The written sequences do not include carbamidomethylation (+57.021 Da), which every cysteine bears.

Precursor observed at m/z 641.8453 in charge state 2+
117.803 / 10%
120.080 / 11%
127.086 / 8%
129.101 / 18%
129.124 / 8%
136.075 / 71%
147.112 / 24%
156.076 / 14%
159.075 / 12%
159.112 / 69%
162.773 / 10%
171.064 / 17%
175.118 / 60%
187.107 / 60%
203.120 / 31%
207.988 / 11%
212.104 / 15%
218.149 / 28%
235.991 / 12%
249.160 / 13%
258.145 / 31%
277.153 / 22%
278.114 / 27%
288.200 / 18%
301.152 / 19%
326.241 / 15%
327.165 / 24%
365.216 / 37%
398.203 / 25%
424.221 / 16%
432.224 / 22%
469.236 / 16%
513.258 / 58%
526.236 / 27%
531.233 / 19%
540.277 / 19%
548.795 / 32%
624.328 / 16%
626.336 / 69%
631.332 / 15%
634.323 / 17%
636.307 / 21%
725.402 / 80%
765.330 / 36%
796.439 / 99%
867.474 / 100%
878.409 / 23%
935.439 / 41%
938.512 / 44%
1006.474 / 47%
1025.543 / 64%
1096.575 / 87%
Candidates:
* SVASAAAVLSHNR: 99%
Mods: none
Calculated mass: 1281.6789 Da
Mass error: -2.3 ppm
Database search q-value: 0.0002
Taxon: Homo sapiens
Specificity: one end was not made by the enzyme
Ions assigned: int. AS 159.075 | a2+ 159.112 | y1+ 175.118 | b2+ 187.107 | b3+ 258.145 | int. ASAA 301.152 | b4-H2O+ 327.165 | b5-H2O+ 398.203 | b6-H2O+ 469.236 | b7-H2O+ 540.277 | y11++ 548.795 | y5+ 626.336 | y6+ 725.402 | y7+ 796.439 | y8+ 867.474 | y9+ 938.512 | y10+ 1025.543 | y11+ 1096.575

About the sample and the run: Organism of origin: Homo sapiens. The sample: material: retinal pigment epithelium, organelle-enriched fraction; clinical group: no AMD (Minnesota Grading System stage 1). The protein sample was treated with trypsin for digestion. For these measurements the instrument was Orbitrap Fusion Lumos.